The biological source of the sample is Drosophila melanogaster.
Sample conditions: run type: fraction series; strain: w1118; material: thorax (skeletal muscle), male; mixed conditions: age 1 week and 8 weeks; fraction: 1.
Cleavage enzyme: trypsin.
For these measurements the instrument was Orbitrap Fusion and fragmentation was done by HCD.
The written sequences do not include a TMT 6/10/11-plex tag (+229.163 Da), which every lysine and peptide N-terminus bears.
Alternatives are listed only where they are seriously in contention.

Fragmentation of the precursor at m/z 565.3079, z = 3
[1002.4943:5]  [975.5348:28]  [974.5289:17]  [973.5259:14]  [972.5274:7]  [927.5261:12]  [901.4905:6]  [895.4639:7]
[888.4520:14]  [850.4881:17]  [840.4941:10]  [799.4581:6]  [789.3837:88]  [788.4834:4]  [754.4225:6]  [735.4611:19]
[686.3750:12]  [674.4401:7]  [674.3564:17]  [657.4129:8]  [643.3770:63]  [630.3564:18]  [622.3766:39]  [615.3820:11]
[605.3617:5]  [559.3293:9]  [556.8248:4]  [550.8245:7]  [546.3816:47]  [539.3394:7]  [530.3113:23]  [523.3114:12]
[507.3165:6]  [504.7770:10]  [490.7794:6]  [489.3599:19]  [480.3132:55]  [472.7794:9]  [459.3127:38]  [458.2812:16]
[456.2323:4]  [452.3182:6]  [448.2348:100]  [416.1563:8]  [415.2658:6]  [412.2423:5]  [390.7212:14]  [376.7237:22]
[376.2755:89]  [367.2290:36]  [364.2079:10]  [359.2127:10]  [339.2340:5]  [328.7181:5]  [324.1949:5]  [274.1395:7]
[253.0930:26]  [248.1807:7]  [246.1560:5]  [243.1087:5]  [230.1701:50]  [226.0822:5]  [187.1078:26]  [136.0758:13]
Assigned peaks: y1+ +K = 376.2755, y2+ +M[Oxidation] = 523.3114, y3+ +Y = 686.3750, y4+ +L = 799.4581, b1+ +H = 367.2290, b2+ +L = 480.3132, b3+ +Y = 643.3770, b4++ +H = 390.7212, b5+ +D = 895.4639, b5++ = 448.2348, b6++ +L = 504.7770, y2-CH4SO+ = 459.3127, y3-CH4SO+ = 622.3766, y4-CH4SO+ = 735.4611, y5-CH4SO+ = 850.4881, a1+ = 339.2340, a2+ = 452.3182, a3+ = 615.3820, internal-YHD = 416.1563, immonium Y = 136.0758, whole tag = 230.1701
Likeliest peptide: HLYHDLYM[Oxidation]K
P(correct): 99%
Modifications: oxidation on M8 | Monoisotopic mass: 1692.9063 Da | Matched intensity: 52% | Bond coverage: 8 of 8 | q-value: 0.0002 | From protein: Large ribosomal subunit protein eL19 (RpL19, P36241) | Protein positions: 118-126 | Protein's organism: Drosophila melanogaster | Observed mass: 1692.902 Da | Stretches of unproven order: none